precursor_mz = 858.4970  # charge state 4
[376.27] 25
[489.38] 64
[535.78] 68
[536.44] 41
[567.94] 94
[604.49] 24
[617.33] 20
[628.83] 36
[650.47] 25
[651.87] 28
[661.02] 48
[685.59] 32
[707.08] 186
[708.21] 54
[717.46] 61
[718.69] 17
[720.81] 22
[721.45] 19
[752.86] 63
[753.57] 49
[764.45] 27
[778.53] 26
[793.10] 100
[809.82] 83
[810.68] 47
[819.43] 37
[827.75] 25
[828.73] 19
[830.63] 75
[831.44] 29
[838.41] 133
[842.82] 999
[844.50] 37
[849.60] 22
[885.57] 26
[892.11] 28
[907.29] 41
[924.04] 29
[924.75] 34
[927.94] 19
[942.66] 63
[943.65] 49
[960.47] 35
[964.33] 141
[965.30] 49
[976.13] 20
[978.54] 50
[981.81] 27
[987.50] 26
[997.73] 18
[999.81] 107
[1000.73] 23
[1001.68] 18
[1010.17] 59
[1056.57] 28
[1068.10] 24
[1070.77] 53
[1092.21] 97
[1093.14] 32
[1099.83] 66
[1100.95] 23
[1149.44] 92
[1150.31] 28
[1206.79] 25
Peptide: (+229.16)-M(+15.99)K(+229.16)GEVDVSLANVEGDLK(+229.16)GPALDIK(+229.16), probability 0.99
Mods: a TMT 6/10/11-plex tag on the N-terminus, oxidation on M1, a TMT 6/10/11-plex tag on K2, a TMT 6/10/11-plex tag on K17 and a TMT 6/10/11-plex tag on K24
Calculated mass: 3429.9564 Da
Precursor mass error: +0.7 ppm
Share of listed intensity explained: 31%
Bond coverage: 13 of 23
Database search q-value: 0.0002
Neutral mass: 3429.959 Da
Stretches of unproven order: M1-V5, S8-L9, V12-E13, G14-D15, L16-K17, P19-L21
Labelled peaks: 376.27 -> y1 | 489.38 -> y2 | 567.94 -> b6²⁺ | 604.49 -> y3 | 707.08 -> y9²⁺ | 793.10 -> y11²⁺ | 809.82 -> b11²⁺ | 885.57 -> y6 | 907.29 -> y13²⁺ | 924.04 -> b13²⁺ | 942.66 -> y7 | 964.33 -> y14²⁺ | 999.81 -> y15²⁺ | 1010.17 -> b15²⁺ | 1099.83 -> y17²⁺ | 1149.44 -> y18²⁺ | 1206.79 -> y19²⁺

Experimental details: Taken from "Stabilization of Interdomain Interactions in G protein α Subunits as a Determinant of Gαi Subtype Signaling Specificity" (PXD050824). Organism: Homo sapiens. Proteolysis was carried out with trypsin. Mass spectrometer Orbitrap Fusion, fragmentation CID. Expect fragment mass errors of up to 0.5 m/z.